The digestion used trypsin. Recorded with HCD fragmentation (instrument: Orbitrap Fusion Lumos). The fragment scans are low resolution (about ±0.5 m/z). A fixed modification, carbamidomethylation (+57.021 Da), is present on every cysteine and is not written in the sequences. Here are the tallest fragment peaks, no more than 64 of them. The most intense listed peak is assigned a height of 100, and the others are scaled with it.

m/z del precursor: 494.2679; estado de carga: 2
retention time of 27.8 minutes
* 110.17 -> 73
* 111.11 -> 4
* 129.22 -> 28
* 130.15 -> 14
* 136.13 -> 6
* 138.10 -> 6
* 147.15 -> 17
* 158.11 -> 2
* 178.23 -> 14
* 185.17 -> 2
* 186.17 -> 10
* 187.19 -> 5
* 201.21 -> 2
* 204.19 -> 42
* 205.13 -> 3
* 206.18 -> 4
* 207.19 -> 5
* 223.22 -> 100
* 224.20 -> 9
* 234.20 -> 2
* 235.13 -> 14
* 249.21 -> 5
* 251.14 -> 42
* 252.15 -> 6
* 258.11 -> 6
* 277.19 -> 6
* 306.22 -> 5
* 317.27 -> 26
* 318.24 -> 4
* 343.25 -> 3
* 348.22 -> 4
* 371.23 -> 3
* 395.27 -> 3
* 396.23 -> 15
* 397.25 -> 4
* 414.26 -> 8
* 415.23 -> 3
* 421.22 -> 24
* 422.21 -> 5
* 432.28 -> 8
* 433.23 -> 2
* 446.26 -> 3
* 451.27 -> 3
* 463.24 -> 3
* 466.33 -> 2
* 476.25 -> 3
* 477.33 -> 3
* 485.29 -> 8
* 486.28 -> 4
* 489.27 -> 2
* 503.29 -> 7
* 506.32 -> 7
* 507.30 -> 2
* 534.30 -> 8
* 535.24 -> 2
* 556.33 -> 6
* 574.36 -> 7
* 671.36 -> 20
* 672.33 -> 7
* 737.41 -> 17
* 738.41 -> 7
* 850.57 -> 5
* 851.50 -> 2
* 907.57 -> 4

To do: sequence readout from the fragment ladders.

The precursor appears at m/z 494.2679 with charge 2+; its neutral mass is 986.521 Da.

y series, read from the C-terminus, beginning at water plus a proton (19.018):
y1 147.15: +128.13 = K/Q
y2 204.19: +57.04 = G
y3 317.27: +113.08 = L/I
y4 432.28: +115.01 = D
y5 503.29: +71.01 = A
y6 574.36: +71.07 = A
y7 737.41: +163.05 = Y
y8 850.57: +113.16 = L/I
Remaining mass between the last y ion and MH+: 136.96 = H

We read the b series from the N-terminus, starting from a proton (1.007):
b2 251.14: +250.13 = a gap that could be H + L/I, or S + Y
b3 414.26: +163.12 = Y
b? 671.36: +257.10 = a gap that could be A + W, or C(+57.02) + P, or E + K/Q, or R + T
Last b ion to whole peptide (MH+, less water): 298.16 = an unassigned stretch

Peptide match HIYAADIGK; calc. mass 986.519 Da. The masses do not tell L from I or K from Q, so that choice is not read from the ladders.

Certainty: 99%
Interpreted peaks:
- 147.15: y1
- 204.19: y2
- 317.27: y3
- 432.28: y4
- 503.29: y5
- 574.36: y6
- 737.41: y7
- 850.57: y8
- 251.14: b2
- 414.26: b3
- 671.36: b6
- 421.22: b8^2
- 129.22: y1-H2O
- 186.17: y2-H2O
- 396.23: b3-H2O
- 223.22: a2
- 136.13: imm Y
- 433.23: y4 iso1
- 672.33: b6 iso1
- 738.41: y7 iso1
- 851.50: y8 iso1